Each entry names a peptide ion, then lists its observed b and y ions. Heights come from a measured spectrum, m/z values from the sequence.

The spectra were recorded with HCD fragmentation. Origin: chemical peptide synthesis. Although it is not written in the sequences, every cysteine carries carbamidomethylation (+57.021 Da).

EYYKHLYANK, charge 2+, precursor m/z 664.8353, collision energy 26
147.113	28	y1+
261.156	37	y2+
293.113	33	b2+
332.193	32	y3+
456.177	11	b3+
495.256	47	y4+
518.782	45	y8++
591.783	24	b9++
600.314	35	y9++
608.340	33	y5+
745.399	100	y6+
834.414	28	b6+
873.494	31	y7+
997.478	23	b7+
1036.557	26	y8+
1068.515	23	b8+
1182.558	22	b9+

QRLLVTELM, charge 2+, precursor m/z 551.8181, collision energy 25
150.058	35	y1+
263.142	35	y2+
392.185	4	y3+
420.751	29	b7++
477.293	12	b8++
493.233	7	y4+
511.335	6	b4+
610.404	18	b5+
711.451	11	b6+
840.494	100	b7+
953.578	39	b8+

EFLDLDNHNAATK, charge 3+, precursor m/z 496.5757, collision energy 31
147.113	34	y1+
248.160	22	y2+
277.118	11	b2+
319.198	8	y3+
321.172	8	y6++
378.193	15	y7++
390.235	8	y4+
435.707	38	y8++
492.249	60	y9++
504.278	20	y5+
549.762	100	y10++
641.337	20	y6+
671.307	3	b12++
679.839	2	y12++
755.379	10	y7+
870.406	18	y8+
983.490	4	y9+

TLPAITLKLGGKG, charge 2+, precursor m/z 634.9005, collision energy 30
204.134	1	y2+
215.139	7	b2+
261.156	1	y3+
312.192	1	b3+
318.177	1	y4+
383.229	3	b4+
387.248	1	y8++
431.261	2	y5+
443.790	3	y9++
479.308	2	y10++
496.313	2	b5+
527.835	100	y11++
559.356	3	y6+
584.377	1	y12++
672.440	3	y7+
710.445	1	b7+
773.488	10	y8+
886.572	6	y9+
957.609	4	y10+
1054.662	13	y11+

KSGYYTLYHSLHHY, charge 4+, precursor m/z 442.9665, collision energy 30
137.081	20	b3++
182.081	24	y1+
216.134	6	b2+
273.156	5	b3+
319.140	56	y2+
328.661	8	y5++
350.669	4	b6++
357.179	4	y8+++
390.861	4	y9+++
397.191	60	y6++
436.219	99	b4+
456.199	17	y3+
478.722	90	y7++
535.264	74	y8++
569.283	10	y4+
585.788	100	y9++
599.282	37	b5+
656.315	37	y5+
657.330	11	b11++
667.320	14	y10++
700.330	12	b6+
793.374	28	y6+
794.389	8	b13++
813.414	3	b7+
956.437	13	y7+

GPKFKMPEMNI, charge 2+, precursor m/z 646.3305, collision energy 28
132.102	30	y1+
155.081	31	b2+
246.145	79	y2+
283.176	55	b3+
377.185	26	y3+
430.245	59	b4+
458.241	28	b8++
523.762	46	b9++
558.340	27	b5+
569.293	25	y9++
580.783	82	b10++
603.281	87	y5+
617.820	18	y10++
689.380	100	b6+
786.433	27	b7+
862.416	35	y7+
915.476	57	b8+
1009.485	67	y8+
1046.516	97	b9+
1137.579	33	y9+
1160.559	26	b10+

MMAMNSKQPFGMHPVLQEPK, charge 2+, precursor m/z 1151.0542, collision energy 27
244.166	17	y2+
334.125	12	b3+
501.267	10	y4+
614.351	12	y5+
666.241	8	b6+
794.336	19	b7+
810.472	50	y7+
818.437	8	y14++
922.394	74	b8+
947.531	17	y8+
964.954	7	b17++
984.495	8	y17++
1020.014	20	y18++
1029.475	55	b18++
1135.593	15	y10+
1354.578	11	b12+
1379.714	100	y12+
1491.636	33	b13+
1507.773	15	y13+

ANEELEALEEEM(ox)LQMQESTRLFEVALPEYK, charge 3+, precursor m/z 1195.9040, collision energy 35
147.113	6	y1+
186.087	17	b2+
310.176	42	y2+
315.130	17	b3+
444.173	12	b4+
536.271	100	y4+
557.257	6	b5+
649.356	13	y5+
686.299	4	b6+
720.393	11	y6+
757.336	5	b7+
819.461	5	y7+
948.504	3	y8+

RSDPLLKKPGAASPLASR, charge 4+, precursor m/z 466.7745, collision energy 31
175.119	6	y1+
223.640	1	y4++
228.614	1	b4++
244.140	2	b2+
262.151	6	y2+
272.166	59	y5++
285.156	1	b5++
315.682	7	y6++
333.188	44	y3+
341.698	1	b6++
359.167	100	b3+
412.247	1	b12+++
432.598	2	y13+++
441.258	3	b13+++
446.272	40	y4+
456.220	32	b4+
463.756	4	y10++
469.793	1	b8++
470.293	1	y14+++
473.609	3	b14+++
502.644	19	y15+++
518.319	1	b9++
527.804	7	y11++
543.325	74	y5+
546.830	1	b10++
569.304	27	b5+
582.348	5	b11++
591.851	5	y12++
617.867	9	b12++
630.357	14	y6+
648.393	10	y13++
661.383	25	b13++
682.388	9	b6+
701.394	4	y7+
704.935	2	y14++
753.462	10	y15++
766.451	1	b15++
772.431	1	y8+
810.483	5	b7+
829.453	2	y9+
926.505	14	y10+
938.578	2	b8+
1054.600	1	y11+

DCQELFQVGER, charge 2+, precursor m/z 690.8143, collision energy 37
175.119	48	y1+
276.065	52	b2+
304.162	7	y2+
361.183	62	y3+
404.123	23	b3+
460.251	40	y4+
533.166	21	b4+
588.310	44	y5+
646.250	2	b5+
735.378	100	y6+
793.319	1	b6+
848.462	71	y7+
977.505	56	y8+
1105.564	33	y9+

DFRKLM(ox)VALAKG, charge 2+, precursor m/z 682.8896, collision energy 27
204.134	36	y2+
275.171	26	y3+
453.747	12	b7++
459.293	8	y5+
489.266	11	b8++
545.807	27	b9++
581.326	49	b10++
625.376	95	y11++
645.374	100	b11++
906.487	13	b7+
977.524	16	b8+
1090.608	24	b9+
1161.645	41	b10+

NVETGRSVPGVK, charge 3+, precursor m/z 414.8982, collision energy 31
147.113	41	y1+
200.631	10	y4++
214.119	10	b2+
246.181	7	y2+
303.203	6	y3+
343.161	1	b3+
371.732	1	y7++
400.255	57	y4+
444.209	1	b4+
450.767	56	y9++
499.324	2	y5+
515.288	100	y10++
564.822	15	y11++
586.356	2	y6+
799.478	2	y8+
900.526	2	y9+
997.506	1	b10+

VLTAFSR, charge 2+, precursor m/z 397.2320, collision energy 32
175.119	9	y1+
213.160	12	b2+
240.632	1	y4++
262.151	4	y2+
314.207	1	b3+
409.219	15	y3+
480.257	21	y4+
581.304	100	y5+
694.388	18	y6+